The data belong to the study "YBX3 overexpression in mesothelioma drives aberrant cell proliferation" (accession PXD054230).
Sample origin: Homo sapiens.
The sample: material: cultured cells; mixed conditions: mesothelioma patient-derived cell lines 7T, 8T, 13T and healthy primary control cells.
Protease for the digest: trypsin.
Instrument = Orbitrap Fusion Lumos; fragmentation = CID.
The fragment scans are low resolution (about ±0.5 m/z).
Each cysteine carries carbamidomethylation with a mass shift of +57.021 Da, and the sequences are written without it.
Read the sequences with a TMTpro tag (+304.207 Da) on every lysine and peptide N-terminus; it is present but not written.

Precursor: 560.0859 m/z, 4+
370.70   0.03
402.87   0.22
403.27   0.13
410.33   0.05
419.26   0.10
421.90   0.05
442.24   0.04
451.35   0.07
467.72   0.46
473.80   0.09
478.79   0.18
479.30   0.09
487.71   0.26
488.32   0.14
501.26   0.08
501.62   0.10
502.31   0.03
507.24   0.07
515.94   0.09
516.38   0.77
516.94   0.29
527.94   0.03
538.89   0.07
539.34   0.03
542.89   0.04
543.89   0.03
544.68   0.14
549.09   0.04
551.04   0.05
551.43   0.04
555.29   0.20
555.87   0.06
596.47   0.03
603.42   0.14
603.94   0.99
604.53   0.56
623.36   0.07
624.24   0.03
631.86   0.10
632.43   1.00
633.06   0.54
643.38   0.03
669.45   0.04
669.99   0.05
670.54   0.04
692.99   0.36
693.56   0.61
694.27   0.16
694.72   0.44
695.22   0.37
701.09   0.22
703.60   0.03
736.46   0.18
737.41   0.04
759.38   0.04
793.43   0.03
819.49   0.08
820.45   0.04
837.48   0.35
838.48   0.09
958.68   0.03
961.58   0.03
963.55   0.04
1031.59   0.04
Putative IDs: {"GFGGITHGPPEKK": "confident, 99%"}
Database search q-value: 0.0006; Source protein: Very long-chain specific acyl-CoA dehydrogenase, mitochondrial (ACADVL, P49748); Species: Homo sapiens; Precursor neutral mass: 2236.314 Da; Order not shown by the fragments: G1-G4, P9-K12
Assigned peaks: 419.26 b6^2, 451.35 y1, 467.72 y7^3, 478.79 b7-H2O^2, 487.71 b7^2, 501.62 y8^3, 516.38 b8^2, 603.94 y5^2, 623.36 b4, 624.24 b4+i, 632.43 y6^2, 701.09 y7^2, 736.46 b5, 737.41 b5+i, 819.49 b6-H2O, 820.45 b6-H2O+i, 837.48 b6, 838.48 b6+i, 1031.59 b8